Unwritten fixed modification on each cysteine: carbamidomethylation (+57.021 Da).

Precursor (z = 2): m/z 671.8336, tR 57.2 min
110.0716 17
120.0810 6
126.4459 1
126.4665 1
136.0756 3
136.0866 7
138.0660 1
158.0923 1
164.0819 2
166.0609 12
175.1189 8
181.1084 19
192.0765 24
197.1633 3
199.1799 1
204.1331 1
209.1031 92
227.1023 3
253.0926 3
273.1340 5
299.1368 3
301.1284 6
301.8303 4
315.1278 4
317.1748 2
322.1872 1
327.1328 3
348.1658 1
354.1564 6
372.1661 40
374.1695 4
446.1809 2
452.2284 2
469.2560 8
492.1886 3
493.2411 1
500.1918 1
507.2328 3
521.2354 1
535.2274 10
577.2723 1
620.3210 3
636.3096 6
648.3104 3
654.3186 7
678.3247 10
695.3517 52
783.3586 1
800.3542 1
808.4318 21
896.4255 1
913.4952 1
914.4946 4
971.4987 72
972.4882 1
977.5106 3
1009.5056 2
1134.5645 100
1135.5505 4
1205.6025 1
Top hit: AHYYIPEFFR
Confidence in the match: firm, 99%
Other possibilities: none close
Matched intensity: 83%
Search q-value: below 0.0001
Observed mass: 1341.653 Da
Stretches of unproven order: P6-E7
Identified fragments: 110.07 -> imm(H), 120.08 -> imm(F), 136.08 -> imm(Y), 158.09 -> y1-NH3, 175.12 -> y1, 181.11 -> a2, 209.10 -> b2, 227.10 -> internal PE, 273.13 -> internal HY-CO, 299.14 -> internal YY-CO, 301.13 -> internal HY, 322.19 -> y2, 327.13 -> internal YY, 354.16 -> b3-H2O, 372.17 -> b3, 374.17 -> internal PEF, 452.23 -> y3-NH3, 469.26 -> y3, 507.23 -> a4, 521.24 -> internal PEFF, 535.23 -> b4, 577.27 -> internal HYYI, 620.32 -> a5, 636.31 -> y9^2, 648.31 -> b5, 678.32 -> y5-NH3, 695.35 -> y5, 808.43 -> y6, 971.50 -> y7, 1134.56 -> y8

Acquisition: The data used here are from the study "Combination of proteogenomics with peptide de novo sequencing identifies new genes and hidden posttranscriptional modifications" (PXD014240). Sample: Sordaria macrospora. Sample conditions: strain: R19027 (wild type); genotype: wild type; genome: PRJNA391581; material: mycelium; time: 7 days; medium: BMM liquid medium; method: trypsin digestion, pH 8. Protease used: trypsin.